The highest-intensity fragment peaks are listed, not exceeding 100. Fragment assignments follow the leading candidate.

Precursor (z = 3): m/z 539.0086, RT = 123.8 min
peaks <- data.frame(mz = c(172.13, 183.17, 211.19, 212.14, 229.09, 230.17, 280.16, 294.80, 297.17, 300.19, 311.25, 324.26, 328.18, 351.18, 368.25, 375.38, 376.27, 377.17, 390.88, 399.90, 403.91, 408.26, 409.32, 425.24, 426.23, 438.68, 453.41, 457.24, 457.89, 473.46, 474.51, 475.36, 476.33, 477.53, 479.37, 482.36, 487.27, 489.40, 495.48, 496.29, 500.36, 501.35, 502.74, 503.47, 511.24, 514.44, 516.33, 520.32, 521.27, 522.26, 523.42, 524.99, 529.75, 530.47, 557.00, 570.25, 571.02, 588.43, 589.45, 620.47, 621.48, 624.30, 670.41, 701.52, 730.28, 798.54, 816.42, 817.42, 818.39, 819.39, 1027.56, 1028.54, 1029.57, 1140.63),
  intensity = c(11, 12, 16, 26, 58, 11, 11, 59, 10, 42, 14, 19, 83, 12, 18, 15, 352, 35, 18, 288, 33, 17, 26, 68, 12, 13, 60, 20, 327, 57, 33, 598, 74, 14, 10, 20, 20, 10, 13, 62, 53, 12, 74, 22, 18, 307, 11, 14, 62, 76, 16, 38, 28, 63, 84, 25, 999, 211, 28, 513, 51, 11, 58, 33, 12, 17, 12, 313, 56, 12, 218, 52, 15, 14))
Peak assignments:
  376.27 y1
  475.36 y2
  588.43 y3
  294.80 y3²⁺
  701.52 y4
  798.54 y5
  399.90 y5²⁺
  473.46 y6²⁺
  670.41 b3
  817.42 b4
  409.32 b4²⁺
  457.89 b5²⁺
  1027.56 b6
  514.44 b6²⁺
  1140.63 b7
  571.02 b7²⁺
  620.47 b8²⁺
  377.17 y1+i
  476.33 y2+i
  589.45 y3+i
  818.39 b4+i
  1028.54 b6+i
Candidates, best first:
- (tmt)-C(nem)LVFPLIVK(tmt): 0.99
Mods: a TMT 6/10/11-plex tag on the N-terminus, N-ethylmaleimide on C1 and a TMT 6/10/11-plex tag on K9
Chemical formula: C73[13C]8H133N13[15N]2O16S
Theoretical neutral mass: 1613.9985 Da
Matched intensity: 76%
Backbone bonds with an ion: 6 of 8
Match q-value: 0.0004
Species: Mus musculus
Observed mass: 1614.004 Da
Residues whose order the peaks leave open: C1-V3

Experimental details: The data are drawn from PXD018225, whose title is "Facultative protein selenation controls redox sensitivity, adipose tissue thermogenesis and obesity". Organism of origin: Mus musculus. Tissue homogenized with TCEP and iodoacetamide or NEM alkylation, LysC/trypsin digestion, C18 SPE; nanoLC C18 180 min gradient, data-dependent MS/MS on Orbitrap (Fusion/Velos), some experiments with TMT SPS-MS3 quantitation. Proteins were proteolysed with trypsin. Instrument used: LTQ Orbitrap Velos. Fragmentation used: CID. Fragment tolerance: 0.5 m/z.